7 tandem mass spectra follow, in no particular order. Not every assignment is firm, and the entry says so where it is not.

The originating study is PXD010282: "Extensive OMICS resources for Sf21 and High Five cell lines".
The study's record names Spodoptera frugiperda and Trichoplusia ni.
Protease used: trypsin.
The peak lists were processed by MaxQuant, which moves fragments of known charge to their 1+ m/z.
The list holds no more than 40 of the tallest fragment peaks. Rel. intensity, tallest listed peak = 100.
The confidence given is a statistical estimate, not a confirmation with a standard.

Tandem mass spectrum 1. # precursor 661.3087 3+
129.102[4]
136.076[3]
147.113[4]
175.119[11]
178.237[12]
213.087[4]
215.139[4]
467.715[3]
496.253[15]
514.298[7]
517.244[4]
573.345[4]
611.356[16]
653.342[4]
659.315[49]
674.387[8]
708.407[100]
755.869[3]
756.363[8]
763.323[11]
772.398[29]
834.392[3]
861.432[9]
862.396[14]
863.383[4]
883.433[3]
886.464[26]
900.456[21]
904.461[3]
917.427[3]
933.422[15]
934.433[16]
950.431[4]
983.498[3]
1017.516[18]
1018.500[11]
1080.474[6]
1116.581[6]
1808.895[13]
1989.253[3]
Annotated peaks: 659.32 = y5 | 772.40 = y6 | 900.46 = y7 | 934.43 = b8 13C | 496.25 = y4 | 933.42 = b8 | 862.40 = b7 | 175.12 = y1 | 763.32 = b6 | 1080.47 = b9 | 136.08 = imm Y | 883.43 = y7-NH3 | 983.50 = y8-CH4SO | 834.39 = a7
Proposed peptide: FC(+57.02)RPDSVAM(+15.99)QLYSAYR selected as M+2 0.99
PTMs: carbamidomethylation on C2 and oxidation on M9; Chemical formula: C86H130N24O26S2; Share of listed intensity explained: 41%; Taxon: Trichoplusia ni

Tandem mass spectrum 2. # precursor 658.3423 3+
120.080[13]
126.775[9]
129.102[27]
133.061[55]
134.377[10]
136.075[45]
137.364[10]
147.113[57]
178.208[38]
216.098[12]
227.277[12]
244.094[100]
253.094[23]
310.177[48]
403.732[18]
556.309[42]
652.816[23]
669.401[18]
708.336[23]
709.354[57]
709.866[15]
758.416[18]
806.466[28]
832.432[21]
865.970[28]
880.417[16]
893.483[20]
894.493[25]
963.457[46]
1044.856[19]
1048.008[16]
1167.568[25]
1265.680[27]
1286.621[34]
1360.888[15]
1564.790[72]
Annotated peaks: 244.09 = b2 | 1564.79 = b14 | 147.11 = y1 | 709.35 = b13++ | 310.18 = y2 | 963.46 = b9-H2O | 136.08 = imm Y | 556.31 = y4 | 1286.62 = b12-H2O | 806.47 = y6 | 1265.68 = y11 | 129.10 = y1-H2O | 1167.57 = b11 | 253.09 = int. DH | 652.82 = b12++ | 708.34 = b6 | 832.43 = b15++ | 893.48 = y7 | 758.42 = y13++ | 669.40 = y5 | 403.73 = y6++ | 880.42 = b8 | 120.08 = imm F | 216.10 = a2
Proposed peptide: N(+0.98)QVDHLTATVSHLFVYK 0.95
PTMs: deamidation on N1; Chemical formula: C90H137N23O27; Share of listed intensity explained: 76%

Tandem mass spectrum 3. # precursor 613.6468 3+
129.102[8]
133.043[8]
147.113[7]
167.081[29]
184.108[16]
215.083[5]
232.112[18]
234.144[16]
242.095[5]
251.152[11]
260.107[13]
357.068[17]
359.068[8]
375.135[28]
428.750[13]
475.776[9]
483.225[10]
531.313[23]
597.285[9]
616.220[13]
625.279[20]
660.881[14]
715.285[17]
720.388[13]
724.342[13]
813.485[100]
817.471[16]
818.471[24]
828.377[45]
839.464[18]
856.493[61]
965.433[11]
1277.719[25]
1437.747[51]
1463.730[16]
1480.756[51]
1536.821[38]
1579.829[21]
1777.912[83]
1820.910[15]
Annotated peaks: 856.49 = y8 | 1480.76 = y13 | 828.38 = b7-H2O | 375.14 = int. VC(+57.02)D | 531.31 = y5 | 1579.83 = y14 | 839.46 = y8-NH3 | 232.11 = a2 | 715.29 = b6-H2O | 234.14 = y2 | 1463.73 = y13-NH3 | 260.11 = b2 | 616.22 = b5-H2O | 428.75 = y8++ | 965.43 = b8-H2O | 483.23 = b8-H2O++ | 133.04 = imm C(cam) | 129.10 = y1-H2O | 147.11 = y1 | 242.10 = b2-H2O
Proposed peptide: QMVC(+57.02)DVLHPGK(+43.01)PTVSK 0.40

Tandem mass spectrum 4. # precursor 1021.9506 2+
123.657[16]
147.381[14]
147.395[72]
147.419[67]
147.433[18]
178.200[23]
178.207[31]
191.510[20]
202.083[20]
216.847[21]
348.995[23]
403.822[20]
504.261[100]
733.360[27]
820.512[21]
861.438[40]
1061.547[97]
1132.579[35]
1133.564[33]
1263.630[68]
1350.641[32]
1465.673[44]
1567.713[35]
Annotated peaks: 504.26 = y4 | 1061.55 = y9 | 1263.63 = y11 | 1465.67 = y13 | 861.44 = y7 | 1132.58 = y10 | 1350.64 = y12 | 733.36 = y6 | 202.08 = b2
Proposed peptide: NSMGSTN(+0.98)SMASLQQTPMTR 0.90
PTMs: deamidation on N7; Chemical formula: C79H135N25O32S3; Share of listed intensity explained: 53%; Taxon: Trichoplusia ni

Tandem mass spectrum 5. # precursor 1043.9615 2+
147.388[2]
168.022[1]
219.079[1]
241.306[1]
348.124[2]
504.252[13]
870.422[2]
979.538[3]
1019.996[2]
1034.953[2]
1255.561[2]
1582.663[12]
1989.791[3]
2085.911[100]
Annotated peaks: 2085.91 = precursor | 504.25 = y5 | 1582.66 = b13 | 348.12 = b3 | 1034.95 = precursor-NH3++ | 219.08 = b2
Proposed peptide: SMEYLTEERDNVDGTGNR selected as M+1 0.60

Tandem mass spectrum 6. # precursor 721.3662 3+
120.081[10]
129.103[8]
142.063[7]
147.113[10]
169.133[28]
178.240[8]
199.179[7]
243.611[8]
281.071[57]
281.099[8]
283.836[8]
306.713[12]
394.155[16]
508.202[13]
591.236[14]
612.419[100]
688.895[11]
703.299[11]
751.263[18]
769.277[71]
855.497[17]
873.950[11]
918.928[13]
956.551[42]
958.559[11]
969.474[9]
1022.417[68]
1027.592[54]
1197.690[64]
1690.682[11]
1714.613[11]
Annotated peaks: 612.42 = y5 | 769.28 = b6 | 1022.42 = b9 | 1197.69 = y11 | 281.07 = b2 | 1027.59 = y9 | 956.55 = y8 | 751.26 = b6-H2O | 855.50 = y7 | 394.16 = b3 | 591.24 = b5-H2O | 508.20 = b4 | 306.71 = y5++ | 688.90 = y13-NH3++ | 147.11 = y1 | 129.10 = y1-H2O
Proposed peptide: C(+39.99)HLNTC(+57.02)PVGIATQDPVLRK 0.75

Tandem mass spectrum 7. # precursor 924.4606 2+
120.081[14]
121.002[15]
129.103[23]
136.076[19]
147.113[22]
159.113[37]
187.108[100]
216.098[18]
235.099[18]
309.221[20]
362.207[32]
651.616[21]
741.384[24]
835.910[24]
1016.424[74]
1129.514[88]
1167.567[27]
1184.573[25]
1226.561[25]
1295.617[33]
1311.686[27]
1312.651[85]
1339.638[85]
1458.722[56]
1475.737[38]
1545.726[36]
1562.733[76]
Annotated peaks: 187.11 = b2 | 1129.51 = b10 | 1339.64 = b12 | 1312.65 = y11 | 1562.73 = y13 | 1016.42 = b9 | 1475.74 = y12 | 159.11 = a2 | 1545.73 = y13-NH3 | 1295.62 = y11-NH3 | 362.21 = y3 | 1167.57 = y10-NH3 | 1184.57 = y10 | 1226.56 = b11 | 129.10 = y1-H2O | 147.11 = y1 | 136.08 = imm Y | 216.10 = int. QS | 120.08 = imm F
Proposed peptide: SVVSYQQSDLPLFSQK, carrying a sodium ion in place of a proton (+21.982 Da) at an undetermined site 0.90